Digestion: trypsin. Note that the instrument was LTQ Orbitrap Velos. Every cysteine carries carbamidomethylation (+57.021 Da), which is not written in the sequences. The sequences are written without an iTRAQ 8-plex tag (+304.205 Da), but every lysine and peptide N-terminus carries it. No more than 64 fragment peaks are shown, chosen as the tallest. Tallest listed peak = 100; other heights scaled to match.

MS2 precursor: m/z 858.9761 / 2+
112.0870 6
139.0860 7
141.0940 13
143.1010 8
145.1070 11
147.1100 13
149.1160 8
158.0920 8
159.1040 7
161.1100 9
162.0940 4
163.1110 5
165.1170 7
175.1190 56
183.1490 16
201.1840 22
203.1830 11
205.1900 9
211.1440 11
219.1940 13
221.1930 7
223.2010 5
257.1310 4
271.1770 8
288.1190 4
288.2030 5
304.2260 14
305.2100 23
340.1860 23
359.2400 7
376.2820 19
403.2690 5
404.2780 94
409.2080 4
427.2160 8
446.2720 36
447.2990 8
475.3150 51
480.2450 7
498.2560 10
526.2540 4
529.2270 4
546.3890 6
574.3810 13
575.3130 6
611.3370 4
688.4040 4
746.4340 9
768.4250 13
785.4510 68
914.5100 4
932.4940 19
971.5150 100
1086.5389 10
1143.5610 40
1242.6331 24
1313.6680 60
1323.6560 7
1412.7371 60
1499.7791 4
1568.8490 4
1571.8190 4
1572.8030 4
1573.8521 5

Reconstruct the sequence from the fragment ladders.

Precursor m/z = 858.9761, charge = 2+, neutral mass = 1715.938 Da.

y series from the C-terminal end, starting value H2O + H+ (19.018):
y1 175.1190: +156.1012 = R
y2 288.2030: +113.0840 = L/I
y3 359.2400: +71.0370 = A
y4 446.2720: +87.0320 = S
y5 575.3130: +129.0410 = E
y6 688.4040: +113.0910 = L/I
y7 785.4510: +97.0470 = P
y(n) 971.5150: +186.0640 = a gap (could be W, or A + D, or E + G, in either order)
y(n) 1086.5389: +115.0239 = D
y(n) 1143.5610: +57.0221 = G
y(n) 1242.6331: +99.0721 = V
y(n) 1313.6680: +71.0349 = A
MH+ - last y ion: 403.28 = V with the terminal +304.21

b series | from N-terminus | start H+ (1.007):
b1 404.2780: +403.2707 = V with the terminal +304.21
b2 475.3150: +71.0370 = A
b3 574.3810: +99.0660 = V
b5 746.4340: +172.0530 = a gap (could be D + G, in either order)
b(n) 932.4940: +186.0600 = a gap (could be W, or A + D, or E + G, in either order)

Sequence with mass gaps: VAVGD[186.0600]PLESALR. L = Leu or Ile.

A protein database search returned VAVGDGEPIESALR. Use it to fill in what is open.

The gap of 186.0600 is GE, calculated 186.064.
The peptide's calculated mass is 1715.936 Da.

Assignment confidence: 99%
Peak annotations: 971.5150 (y9), 404.2780 (b1), 785.4510 (y7), 1313.6680 (y13), 175.1190 (y1), 475.3150 (b2), 1143.5610 (y11), 446.2720 (y4), 1242.6331 (y12), 340.1860 (internal-EPI), 305.2100 (whole tag), 376.2820 (a1), 932.4940 (b7), 183.1490 (internal-PI-CO), 768.4250 (y7-NH3), 574.3810 (b3), 211.1440 (internal-PI), 498.2560 (internal-PIESA), 1086.5389 (y10), 746.4340 (b5), 427.2160 (internal-PIES), 158.0920 (y1-NH3), 271.1770 (y2-NH3), 359.2400 (y3), 546.3890 (a3), 112.0870 (immonium R-NH3), 575.3130 (y5), 288.2030 (y2), 611.3370 (internal-PIESAL), 288.1190 (internal-ESA), 688.4040 (y6)